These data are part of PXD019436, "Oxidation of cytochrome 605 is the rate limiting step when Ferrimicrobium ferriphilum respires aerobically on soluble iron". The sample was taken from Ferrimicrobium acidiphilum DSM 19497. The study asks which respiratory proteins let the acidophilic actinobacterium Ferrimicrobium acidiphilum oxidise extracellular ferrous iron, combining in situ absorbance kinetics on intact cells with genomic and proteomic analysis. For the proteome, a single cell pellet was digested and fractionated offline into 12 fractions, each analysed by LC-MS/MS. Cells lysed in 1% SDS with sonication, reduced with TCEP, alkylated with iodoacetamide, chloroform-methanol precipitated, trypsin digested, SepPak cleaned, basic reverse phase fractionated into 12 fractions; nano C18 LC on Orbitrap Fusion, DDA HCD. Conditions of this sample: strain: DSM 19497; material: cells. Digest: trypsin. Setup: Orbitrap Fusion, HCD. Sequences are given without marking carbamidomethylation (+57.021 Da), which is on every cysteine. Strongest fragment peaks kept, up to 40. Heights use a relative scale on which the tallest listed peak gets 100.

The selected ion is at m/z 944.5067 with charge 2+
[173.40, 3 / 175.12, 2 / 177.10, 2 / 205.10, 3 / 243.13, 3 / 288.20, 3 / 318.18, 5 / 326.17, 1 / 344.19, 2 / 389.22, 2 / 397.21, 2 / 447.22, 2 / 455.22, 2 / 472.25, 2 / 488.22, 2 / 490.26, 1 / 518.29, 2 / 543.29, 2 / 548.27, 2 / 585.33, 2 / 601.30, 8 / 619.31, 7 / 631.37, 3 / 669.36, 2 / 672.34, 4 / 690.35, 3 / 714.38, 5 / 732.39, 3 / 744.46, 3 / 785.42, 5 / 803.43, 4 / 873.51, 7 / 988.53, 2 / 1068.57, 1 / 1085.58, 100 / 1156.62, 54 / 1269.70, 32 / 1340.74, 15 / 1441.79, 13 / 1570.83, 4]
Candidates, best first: {"GFLETALAPDEILTEIR": "99%"}
Mods: none | Molecular formula: C85H138N20O28 | Calculated monoisotopic mass: 1886.9989 Da | Error: -0.1 ppm | Explained intensity: 91% | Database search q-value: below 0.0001 | From protein: Carbon monoxide dehydrogenase medium chain (cutM1, A0A0D8FX23) | Organism: Ferrimicrobium acidiphilum | Observed mass: 1886.999 Da
Peak identities: [(1085.58, "y9"), (1156.62, "y10"), (1269.70, "y11"), (1340.74, "y12"), (1441.79, "y13"), (601.30, "b6-H2O"), (873.51, "y7"), (619.31, "b6"), (714.38, "b7-H2O"), (318.18, "b3"), (785.42, "b8-H2O"), (1570.83, "y14"), (803.43, "b8"), (205.10, "b2"), (732.39, "b7"), (243.13, "int LE"), (288.20, "y2"), (631.37, "y5"), (744.46, "y6"), (543.29, "y9^2"), (988.53, "y8"), (397.21, "int LAPD"), (447.22, "b4"), (177.10, "a2"), (548.27, "b5"), (175.12, "y1"), (1068.57, "y9-NH3")]